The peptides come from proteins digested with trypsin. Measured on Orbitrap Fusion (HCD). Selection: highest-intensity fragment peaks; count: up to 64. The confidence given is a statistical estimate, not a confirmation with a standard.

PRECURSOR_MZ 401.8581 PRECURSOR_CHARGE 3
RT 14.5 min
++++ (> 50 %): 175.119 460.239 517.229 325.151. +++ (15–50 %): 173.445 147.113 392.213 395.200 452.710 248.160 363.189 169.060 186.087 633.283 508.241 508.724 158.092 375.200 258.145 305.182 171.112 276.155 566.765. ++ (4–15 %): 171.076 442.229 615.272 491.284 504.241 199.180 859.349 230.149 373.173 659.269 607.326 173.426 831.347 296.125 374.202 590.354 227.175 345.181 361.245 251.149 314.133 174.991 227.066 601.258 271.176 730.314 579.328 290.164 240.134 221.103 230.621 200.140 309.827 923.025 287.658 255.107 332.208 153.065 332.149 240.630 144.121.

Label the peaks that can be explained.
y1-NH3 = 158.09, b2 = 171.11, y1 = 175.12, y3 = 375.20, y6^2+ = 395.20, y7^2+ = 452.71, y4 = 504.24, y8-NH3^2+ = 508.72, y8^2+ = 517.23, y9^2+ = 566.77, y5-H2O = 615.27, y5 = 633.28

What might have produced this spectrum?
AVEDREEAER
ID confidence: near certain